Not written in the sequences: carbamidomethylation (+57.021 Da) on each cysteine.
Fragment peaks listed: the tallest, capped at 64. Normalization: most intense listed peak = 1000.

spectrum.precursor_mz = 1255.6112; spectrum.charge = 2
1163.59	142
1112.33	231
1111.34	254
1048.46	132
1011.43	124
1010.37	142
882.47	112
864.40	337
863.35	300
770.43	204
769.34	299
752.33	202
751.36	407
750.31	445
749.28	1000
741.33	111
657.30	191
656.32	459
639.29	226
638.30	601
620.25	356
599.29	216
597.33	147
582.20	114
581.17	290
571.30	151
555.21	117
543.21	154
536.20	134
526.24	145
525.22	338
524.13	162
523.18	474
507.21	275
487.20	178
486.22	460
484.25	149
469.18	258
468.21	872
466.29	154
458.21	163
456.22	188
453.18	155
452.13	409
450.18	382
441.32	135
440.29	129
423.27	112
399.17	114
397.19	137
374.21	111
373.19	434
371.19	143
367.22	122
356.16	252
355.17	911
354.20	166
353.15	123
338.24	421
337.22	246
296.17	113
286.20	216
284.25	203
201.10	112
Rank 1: TAISLLGLLDSEADTM[+15.9949]NPEANYR
Estimated confidence: almost certain
Modified residues: oxidation on M16 | Chemical formula: C106H172N28O40S | Precursor mass error: +2.9 ppm | Backbone bonds with an ion: 14 of 22 | From protein: Citrate synthase 2 (citZ, P39120) | Residues: 96-118 | Observed mass: 2509.208 Da | Residues the ladder does not order: T1-I3, D10-D14, P18-E19, Y22-R23
Peak labels: b3 (286.20), y2 (338.24), b4-H2O (355.17), b4-H2O isotope (356.16), b4 (373.19), b4 isotope (374.21), y3 (452.13), y3 isotope (453.18), a5 (458.21), b5-H2O (468.21), b5-H2O isotope (469.18), b5 (486.22), b5 isotope (487.20), y4 (523.18), y4 isotope (524.13), a6 (571.30), b6 (599.29), b7-H2O (638.30), b7-H2O isotope (639.29), b7 (656.32), b7 isotope (657.30), a8 (741.33), y6 (749.28), y6 isotope (750.31), b8 (769.34), y7 (863.35), b9-H2O (864.40), b9 (882.47), y8 (1010.37), y9 (1111.34)

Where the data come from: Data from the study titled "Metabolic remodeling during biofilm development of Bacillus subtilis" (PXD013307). Organism of origin: Bacillus subtilis subsp. subtilis NCIB 3610 = ATCC 6051 = DSM 10. Recorded for this sample: strain: NCIB 3610; material: pellicle biofilm cells; time: 32 h. Cleavage enzyme: trypsin. Fragmentation by HCD. Fragment tolerance: 0.5 m/z.